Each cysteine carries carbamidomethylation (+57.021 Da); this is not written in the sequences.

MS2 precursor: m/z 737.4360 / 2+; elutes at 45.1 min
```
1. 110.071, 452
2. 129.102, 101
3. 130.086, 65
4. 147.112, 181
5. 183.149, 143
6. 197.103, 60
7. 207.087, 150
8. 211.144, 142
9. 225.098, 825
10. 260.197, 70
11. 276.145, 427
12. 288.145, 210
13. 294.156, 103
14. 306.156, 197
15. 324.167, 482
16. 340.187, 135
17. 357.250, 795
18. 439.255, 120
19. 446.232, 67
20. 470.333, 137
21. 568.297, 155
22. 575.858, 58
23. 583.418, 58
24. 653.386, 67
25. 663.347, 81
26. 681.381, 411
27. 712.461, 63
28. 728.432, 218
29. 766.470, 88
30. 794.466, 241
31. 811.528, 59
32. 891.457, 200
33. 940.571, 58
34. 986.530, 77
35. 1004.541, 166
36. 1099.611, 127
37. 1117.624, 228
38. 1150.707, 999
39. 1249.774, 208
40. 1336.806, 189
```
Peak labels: [(147.112, "y1 +K"), (260.197, "y2 +L"), (357.250, "y3 +P"), (470.333, "y4 +L"), (583.418, "y5 +L"), (712.461, "y6 +E"), (811.528, "y7 +V"), (940.571, "y8 +E"), (1150.707, "y10 +PL"), (575.858, "y10^2"), (1249.774, "y11 +V"), (1336.806, "y12 +S"), (225.098, "b2 +HS"), (324.167, "b3 +V"), (663.347, "b6 +PLE"), (891.457, "b8 +VE"), (446.232, "b8^2"), (1004.541, "b9 +L"), (1117.624, "b10 +L"), (129.102, "y1-H2O"), (130.086, "y1-NH3"), (207.087, "b2-H2O"), (306.156, "b3-H2O"), (986.530, "b9-H2O"), (1099.611, "b10-H2O"), (197.103, "a2"), (728.432, "precursor-H2O^2"), (183.149, "int. PL-CO"), (211.144, "int. PL"), (340.187, "int. PLE"), (439.255, "int. VPLE"), (568.297, "int. PLEVE"), (681.381, "int. PLEVEL"), (110.071, "Imm-H")]
Call: HSVPLEVELLPLK (confidence 0.99)
Mods: none; Chemical formula: C69H116N16O19; Matched intensity: 87%; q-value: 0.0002

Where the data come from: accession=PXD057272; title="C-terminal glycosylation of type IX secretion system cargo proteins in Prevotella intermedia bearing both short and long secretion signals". The material is from Prevotella intermedia ATCC 25611 = DSM 20706. The sample: strain: ATCC 25611; medium: brain-heart infusion and tryptic soy broth with hemin, vitamin K and cysteine; time: 24 h growth. Digest: trypsin. Spectra from Orbitrap Fusion Lumos, fragmentation method HCD.